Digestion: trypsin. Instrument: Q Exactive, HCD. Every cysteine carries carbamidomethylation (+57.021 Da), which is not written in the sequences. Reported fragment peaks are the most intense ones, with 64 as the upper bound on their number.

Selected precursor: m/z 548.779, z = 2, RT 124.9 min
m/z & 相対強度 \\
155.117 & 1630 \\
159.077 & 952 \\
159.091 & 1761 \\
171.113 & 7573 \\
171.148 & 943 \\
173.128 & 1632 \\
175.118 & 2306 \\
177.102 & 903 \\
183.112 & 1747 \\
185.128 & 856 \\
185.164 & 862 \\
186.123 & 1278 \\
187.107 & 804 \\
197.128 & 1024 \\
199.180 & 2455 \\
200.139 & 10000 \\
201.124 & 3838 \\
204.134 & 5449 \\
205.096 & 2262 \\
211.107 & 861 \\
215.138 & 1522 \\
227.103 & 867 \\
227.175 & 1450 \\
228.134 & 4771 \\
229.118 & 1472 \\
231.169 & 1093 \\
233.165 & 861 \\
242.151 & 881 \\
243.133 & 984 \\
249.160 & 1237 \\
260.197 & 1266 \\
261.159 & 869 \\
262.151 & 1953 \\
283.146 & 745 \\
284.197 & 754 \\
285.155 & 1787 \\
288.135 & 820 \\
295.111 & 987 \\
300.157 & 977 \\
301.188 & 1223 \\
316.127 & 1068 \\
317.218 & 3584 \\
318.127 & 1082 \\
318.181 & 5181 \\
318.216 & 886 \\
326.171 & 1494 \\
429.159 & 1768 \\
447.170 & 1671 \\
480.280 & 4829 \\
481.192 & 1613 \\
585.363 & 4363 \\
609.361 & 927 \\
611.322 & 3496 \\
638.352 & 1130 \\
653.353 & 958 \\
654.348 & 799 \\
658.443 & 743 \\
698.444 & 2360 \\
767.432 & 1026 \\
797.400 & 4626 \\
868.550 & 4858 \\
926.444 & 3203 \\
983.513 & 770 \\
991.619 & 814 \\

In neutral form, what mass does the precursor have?
Take the m/z, subtract 1.00728, multiply what remains by 2, and you get 1095.543 Da.

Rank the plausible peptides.
GLEWMYIGK
Posterior probability: 0.99
Also possible: -

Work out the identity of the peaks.
171.113 (b2) | 204.134 (y2) | 480.280 (y4) | 797.400 (y6) | 317.218 (y3) | 611.322 (y5) | 926.444 (y7) | 429.159 (int. EWM-H2O) | 159.091 (Imm-W) | 447.170 (int. EWM) | 481.192 (int. WMY) | 186.123 (y2-H2O) | 300.157 (b3) | 187.107 (y2-NH3)

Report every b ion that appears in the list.
b2 and b3.

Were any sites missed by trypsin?
Count: 0.